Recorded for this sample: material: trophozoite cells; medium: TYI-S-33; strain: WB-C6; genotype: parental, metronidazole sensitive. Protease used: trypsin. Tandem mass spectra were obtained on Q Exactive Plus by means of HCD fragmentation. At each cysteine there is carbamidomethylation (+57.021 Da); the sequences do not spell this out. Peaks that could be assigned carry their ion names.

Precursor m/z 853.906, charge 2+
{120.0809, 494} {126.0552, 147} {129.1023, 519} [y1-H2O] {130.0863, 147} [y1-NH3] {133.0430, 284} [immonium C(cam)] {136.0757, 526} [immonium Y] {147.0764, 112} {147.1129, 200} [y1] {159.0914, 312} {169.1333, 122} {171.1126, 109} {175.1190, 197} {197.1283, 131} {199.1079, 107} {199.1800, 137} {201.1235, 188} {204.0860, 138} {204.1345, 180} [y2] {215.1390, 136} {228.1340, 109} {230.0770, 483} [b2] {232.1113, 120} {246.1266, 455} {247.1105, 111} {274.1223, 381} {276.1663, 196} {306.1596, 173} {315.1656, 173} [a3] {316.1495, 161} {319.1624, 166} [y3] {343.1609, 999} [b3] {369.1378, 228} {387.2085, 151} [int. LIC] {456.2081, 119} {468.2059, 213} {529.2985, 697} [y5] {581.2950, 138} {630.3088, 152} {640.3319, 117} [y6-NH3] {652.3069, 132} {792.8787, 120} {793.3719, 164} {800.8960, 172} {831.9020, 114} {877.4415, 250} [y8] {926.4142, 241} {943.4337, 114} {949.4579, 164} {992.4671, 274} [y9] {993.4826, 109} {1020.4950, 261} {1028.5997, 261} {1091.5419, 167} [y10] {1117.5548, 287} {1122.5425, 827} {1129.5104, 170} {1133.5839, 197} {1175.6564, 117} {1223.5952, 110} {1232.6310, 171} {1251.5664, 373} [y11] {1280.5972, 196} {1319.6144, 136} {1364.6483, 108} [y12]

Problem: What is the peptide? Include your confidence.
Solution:
1. NDLICVDGYQPIDGK (high)

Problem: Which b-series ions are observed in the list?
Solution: b2 and b3.

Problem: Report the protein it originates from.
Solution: Neurogenic locus notch-like protein (GL50803_0092495, A8BVL6, Giardia intestinalis), residues 605 to 619.

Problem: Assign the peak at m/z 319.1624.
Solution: The ion at m/z 319.1624 is y3, corresponding to the last 3 residues (DGK), charge 1+.

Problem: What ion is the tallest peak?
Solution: The peak at m/z 343.1609 is assigned to b3, which represents the first 3 residues (NDL), charge 1+.